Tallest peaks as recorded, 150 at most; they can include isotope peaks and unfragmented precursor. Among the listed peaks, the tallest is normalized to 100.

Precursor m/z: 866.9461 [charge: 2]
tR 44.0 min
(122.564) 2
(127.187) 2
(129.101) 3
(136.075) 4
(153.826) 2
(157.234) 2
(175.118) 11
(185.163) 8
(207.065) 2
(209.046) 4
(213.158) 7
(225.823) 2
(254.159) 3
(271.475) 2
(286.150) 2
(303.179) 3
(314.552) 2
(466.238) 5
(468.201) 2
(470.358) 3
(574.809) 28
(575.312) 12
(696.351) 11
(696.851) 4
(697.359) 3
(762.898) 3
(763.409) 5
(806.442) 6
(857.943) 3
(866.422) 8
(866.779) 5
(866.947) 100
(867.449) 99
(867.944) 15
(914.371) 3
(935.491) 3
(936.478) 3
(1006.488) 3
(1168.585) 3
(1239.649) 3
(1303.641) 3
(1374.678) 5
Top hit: VLEAGDGREGLAVYQR (prob. 99%)
Formula: C74H121N23O25
Calculated mass: 1731.8904 Da
Mass error: -7.4 ppm
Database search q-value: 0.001
Protein's organism: Nitrospira moscoviensis
Measured neutral mass: 1731.878 Da
Residues whose order the peaks leave open: V1-L2, A4-D6, G7-R8, G10-A12
Annotated peaks: 175.118 y1 +R | 303.179 y2 +Q | 466.238 y3 +Y | 806.442 y7 | 935.491 y8 +E | 574.809 y10²⁺ +GR | 696.351 y13²⁺ +AGD | 213.158 b2 +VL | 1168.585 b12 | 286.150 y2-NH3 | 1303.641 y12-NH3 | 1374.678 y13-NH3 | 185.163 a2 | 857.943 prec-H2O²⁺ | 866.947 prec²⁺ | 136.075 imm Y | 575.312 y10²⁺+i | 696.851 y13²⁺+i | 867.449 prec²⁺+i | 867.944 prec²⁺+2i

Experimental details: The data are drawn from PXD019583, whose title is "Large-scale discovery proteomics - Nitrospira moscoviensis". The analysed material came from Nitrospira moscoviensis. Soluble proteins: bead/sonication lysis, TCA precipitation, urea, DTT/IAM, trypsin, high pH RP fractionation (8 fractions). Membranes: French press, ultracentrifugation, DDM solubilisation, LysC/trypsin/chymotrypsin digests, Oasis HLB. Nano-LC DDA on Q Exactive Plus, duplicate injections. Conditions of this sample: run type: fraction series; strain: M-1; genome: NZ_CP011801.1; material: cells; medium: NOB mineral salts medium with nitrite; setting: membrane bioreactor, steady state; extract: soluble protein fraction, high pH reversed-phase fractionated; fraction: high pH fraction 3. The proteins underwent trypsin digestion.